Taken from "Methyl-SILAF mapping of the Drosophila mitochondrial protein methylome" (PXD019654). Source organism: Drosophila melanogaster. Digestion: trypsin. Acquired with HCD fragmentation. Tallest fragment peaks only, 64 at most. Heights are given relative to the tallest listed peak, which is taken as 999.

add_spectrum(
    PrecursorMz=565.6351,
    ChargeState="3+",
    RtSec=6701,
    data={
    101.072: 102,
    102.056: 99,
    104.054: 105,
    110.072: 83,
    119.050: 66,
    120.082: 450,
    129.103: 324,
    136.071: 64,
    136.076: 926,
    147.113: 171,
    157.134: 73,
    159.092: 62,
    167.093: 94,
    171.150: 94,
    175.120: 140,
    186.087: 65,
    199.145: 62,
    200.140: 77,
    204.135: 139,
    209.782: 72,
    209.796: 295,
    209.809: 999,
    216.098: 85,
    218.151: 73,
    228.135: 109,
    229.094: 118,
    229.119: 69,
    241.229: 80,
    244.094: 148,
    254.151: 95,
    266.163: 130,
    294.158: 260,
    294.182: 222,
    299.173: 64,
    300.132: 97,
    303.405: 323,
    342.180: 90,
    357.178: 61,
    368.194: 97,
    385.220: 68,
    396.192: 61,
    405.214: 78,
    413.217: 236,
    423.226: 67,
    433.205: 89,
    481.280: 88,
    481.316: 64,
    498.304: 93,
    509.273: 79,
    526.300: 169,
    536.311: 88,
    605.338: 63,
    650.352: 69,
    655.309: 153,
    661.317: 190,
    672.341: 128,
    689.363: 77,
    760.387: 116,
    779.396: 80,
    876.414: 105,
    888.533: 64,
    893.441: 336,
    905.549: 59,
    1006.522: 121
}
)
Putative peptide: LANNIYINENLEFK - 99%
Chemical formula: C77H119N19O24; Theoretical neutral mass: 1693.8675 Da; Precursor mass error: +9.4 ppm; Matched intensity: 47%; Backbone bonds with an ion: 11 of 13; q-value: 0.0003; Protein match: Serpin, putative (Spn43Ab, Q9U5W8); Protein positions: 108-121; Protein's organism: Drosophila melanogaster; Stretches of unproven order: L1-N3
Peak assignments: y1 at 147.113 | y2 at 294.182 | y3 at 423.226 | y4 at 536.311 | y5 at 650.352 | y6 at 779.396 | y7 at 893.441 | y8 at 1006.522 | b3 at 299.173 | b4 at 413.217 | b5 at 526.300 | b6 at 689.363 | y1-H2O at 129.103 | y3-H2O at 405.214 | y7-NH3 at 876.414 | b4-NH3 at 396.192 | b5-NH3 at 509.273 | b6-NH3 at 672.341 | a2 at 157.134 | a4 at 385.220 | a5 at 498.304 | internal ANN at 300.132 | internal NNI at 342.180 | internal INE at 357.178 | Imm-E at 102.056 | Imm-F at 120.082 | Imm-Y at 136.076